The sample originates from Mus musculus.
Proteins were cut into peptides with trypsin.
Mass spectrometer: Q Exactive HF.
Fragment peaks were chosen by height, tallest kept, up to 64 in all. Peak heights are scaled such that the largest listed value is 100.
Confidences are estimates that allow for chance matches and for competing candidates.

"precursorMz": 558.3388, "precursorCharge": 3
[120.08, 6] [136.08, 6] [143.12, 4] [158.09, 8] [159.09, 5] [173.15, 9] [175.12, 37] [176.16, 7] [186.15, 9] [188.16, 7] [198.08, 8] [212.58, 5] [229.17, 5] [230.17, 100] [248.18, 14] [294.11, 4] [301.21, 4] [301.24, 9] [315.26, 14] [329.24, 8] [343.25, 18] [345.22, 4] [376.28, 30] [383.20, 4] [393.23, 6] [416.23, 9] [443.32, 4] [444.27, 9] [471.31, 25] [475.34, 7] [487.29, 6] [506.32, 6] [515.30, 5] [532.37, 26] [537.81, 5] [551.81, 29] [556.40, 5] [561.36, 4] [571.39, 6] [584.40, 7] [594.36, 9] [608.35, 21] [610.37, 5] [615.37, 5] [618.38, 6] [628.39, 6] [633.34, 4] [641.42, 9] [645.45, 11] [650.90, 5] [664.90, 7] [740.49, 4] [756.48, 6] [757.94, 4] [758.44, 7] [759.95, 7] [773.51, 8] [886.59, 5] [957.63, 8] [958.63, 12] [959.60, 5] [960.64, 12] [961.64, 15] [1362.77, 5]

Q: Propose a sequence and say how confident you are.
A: (+229.16)-VDN(+0.98)GK(+229.16)ELIAVR [0.95]

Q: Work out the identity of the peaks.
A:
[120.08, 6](?) [136.08, 6](?) [143.12, 4](?) [158.09, 8](y1-NH3) [159.09, 5](?) [173.15, 9](?) [175.12, 37](y1) [176.16, 7](?) [186.15, 9](?) [188.16, 7](?) [198.08, 8](?) [212.58, 5](?) [229.17, 5](?) [230.17, 100](tag ion) [248.18, 14](?) [294.11, 4](?) [301.21, 4](?) [301.24, 9](a1) [315.26, 14](?) [329.24, 8](b1) [343.25, 18](?) [345.22, 4](y3) [376.28, 30](?) [383.20, 4](?) [393.23, 6](?) [416.23, 9](?) [443.32, 4](?) [444.27, 9](b2) [471.31, 25](?) [475.34, 7](?) [487.29, 6](b5^2+) [506.32, 6](?) [515.30, 5](?) [532.37, 26](?) [537.81, 5](?) [551.81, 29](b6^2+) [556.40, 5](?) [561.36, 4](?) [571.39, 6](y5) [584.40, 7](?) [594.36, 9](?) [608.35, 21](b7^2+) [610.37, 5](?) [615.37, 5](y9^2+) [618.38, 6](?) [628.39, 6](?) [633.34, 4](?) [641.42, 9](?) [645.45, 11](?) [650.90, 5](?) [664.90, 7](b8^2+) [740.49, 4](?) [756.48, 6](?) [757.94, 4](?) [758.44, 7](?) [759.95, 7](?) [773.51, 8](?) [886.59, 5](?) [957.63, 8](?) [958.63, 12](?) [959.60, 5](?) [960.64, 12](?) [961.64, 15](?) [1362.77, 5](?)